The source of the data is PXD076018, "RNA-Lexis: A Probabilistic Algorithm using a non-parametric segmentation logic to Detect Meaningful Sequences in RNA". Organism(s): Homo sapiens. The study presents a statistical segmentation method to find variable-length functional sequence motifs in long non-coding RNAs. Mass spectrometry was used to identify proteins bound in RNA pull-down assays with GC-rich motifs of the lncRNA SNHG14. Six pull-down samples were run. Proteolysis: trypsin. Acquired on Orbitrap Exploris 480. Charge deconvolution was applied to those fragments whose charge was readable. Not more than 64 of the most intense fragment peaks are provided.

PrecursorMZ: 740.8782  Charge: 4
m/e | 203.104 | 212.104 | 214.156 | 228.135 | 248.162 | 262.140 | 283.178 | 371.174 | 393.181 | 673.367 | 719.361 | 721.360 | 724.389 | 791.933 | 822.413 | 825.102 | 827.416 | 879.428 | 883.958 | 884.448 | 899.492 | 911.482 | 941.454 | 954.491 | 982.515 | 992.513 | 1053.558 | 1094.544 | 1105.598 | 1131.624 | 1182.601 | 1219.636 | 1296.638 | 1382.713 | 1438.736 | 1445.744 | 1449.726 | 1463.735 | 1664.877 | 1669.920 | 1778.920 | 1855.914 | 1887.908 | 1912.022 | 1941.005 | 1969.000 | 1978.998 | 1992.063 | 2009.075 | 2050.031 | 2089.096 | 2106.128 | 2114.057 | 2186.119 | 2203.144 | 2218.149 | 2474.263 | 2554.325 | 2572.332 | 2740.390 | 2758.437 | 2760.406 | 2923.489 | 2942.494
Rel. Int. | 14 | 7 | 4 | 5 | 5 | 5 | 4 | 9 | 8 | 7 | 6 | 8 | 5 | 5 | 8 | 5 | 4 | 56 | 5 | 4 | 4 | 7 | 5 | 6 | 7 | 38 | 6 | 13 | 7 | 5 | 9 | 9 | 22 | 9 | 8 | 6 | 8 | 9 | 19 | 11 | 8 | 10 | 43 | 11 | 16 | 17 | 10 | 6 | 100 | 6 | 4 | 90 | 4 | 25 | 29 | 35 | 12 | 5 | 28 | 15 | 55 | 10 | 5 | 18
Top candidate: TTWVTK[+57.0215]HAAENPGKYNILGTNTIMDK
Confidence: 45%
Other contenders: TTWVTKH[+57.0215]AAENPGKYNILGTNTIMDK - 30%; anything else - 25%
Positional isomers that this scan does not fully resolve.
Neutral mass: 2959.484 Da
Assigned peaks for the first candidate: 203.104 is b2, 212.104 is internal NP, 228.135 is internal NI, 262.140 is y2, 283.178 is internal PGK, 371.174 is b3-H2O, 393.181 is y3, 673.367 is internal PGKYNI, 721.360 is y6, 822.413 is y7, 825.102 is y22+++, 879.428 is y8, 911.482 is b7, 954.491 is y17++, 982.515 is b8, 992.513 is y9, 1053.558 is b9, 1105.598 is y10, 1182.601 is b10, 1219.636 is y11, 1296.638 is b11, 1382.713 is y12, 1664.877 is y15, 1778.920 is y16, 1855.914 is b16, 1941.005 is a17, 1969.000 is b17, 1978.998 is y18, 2050.031 is y19, 2554.325 is y23-H2O, 2572.332 is y23, 2740.390 is y24-H2O, 2758.437 is y24